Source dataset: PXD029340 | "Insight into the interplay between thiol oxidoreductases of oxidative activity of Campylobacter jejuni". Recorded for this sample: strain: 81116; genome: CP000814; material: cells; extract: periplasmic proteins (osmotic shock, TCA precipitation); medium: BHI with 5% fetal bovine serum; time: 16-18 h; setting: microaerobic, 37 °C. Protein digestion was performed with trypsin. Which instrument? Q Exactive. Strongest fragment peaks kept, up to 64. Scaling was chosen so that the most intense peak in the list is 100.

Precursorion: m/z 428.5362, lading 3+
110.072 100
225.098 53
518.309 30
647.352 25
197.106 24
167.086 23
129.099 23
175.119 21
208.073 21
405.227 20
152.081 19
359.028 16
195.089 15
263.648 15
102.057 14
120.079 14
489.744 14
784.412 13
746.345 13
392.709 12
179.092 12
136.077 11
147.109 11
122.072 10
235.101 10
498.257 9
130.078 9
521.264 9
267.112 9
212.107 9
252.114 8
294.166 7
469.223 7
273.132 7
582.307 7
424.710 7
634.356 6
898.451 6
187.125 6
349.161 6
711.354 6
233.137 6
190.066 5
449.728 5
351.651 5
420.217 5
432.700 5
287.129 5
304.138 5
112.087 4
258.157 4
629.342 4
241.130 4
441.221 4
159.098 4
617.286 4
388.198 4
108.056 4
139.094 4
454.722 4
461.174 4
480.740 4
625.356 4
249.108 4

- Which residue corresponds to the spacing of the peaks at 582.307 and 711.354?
  Here the gap is 129.047, a match for glutamate (E) with its residue mass of 129.043.

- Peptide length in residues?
  10 residues in total.

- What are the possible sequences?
  SHPNHEIFM(+15.99)R (confidence 0.99)

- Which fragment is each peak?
  175.119: y1 +R
469.223: y3 +FM(+15.99)
582.307: y4 +I
711.354: y5 +E
424.710: y6^2+ +H
225.098: b2 +SH
287.129: b5^2+ +PNH
351.651: b6^2+ +E
258.157: y2-CH4SO
405.227: y3-CH4SO
518.309: y4-CH4SO
647.352: y5-CH4SO
784.412: y6-CH4SO
392.709: y6-CH4SO^2+
898.451: y7-CH4SO
304.138: b3-H2O
197.106: a2
349.161: internal HPN
102.057: imm. E
110.072: imm. H
112.087: imm. R-NH3
120.079: imm. F

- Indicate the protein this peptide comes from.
  PLP-dependent transferase (FC308_01745, A0A5T0NQT7), residues 289 to 298; it is shared, with other genes numbering 17.

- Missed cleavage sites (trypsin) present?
  Zero.

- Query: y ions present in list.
  y1, y3, y4, y5 and y6.

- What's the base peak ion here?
  m/z 110.072 corresponds to imm. H, i.e. the immonium ion of histidine.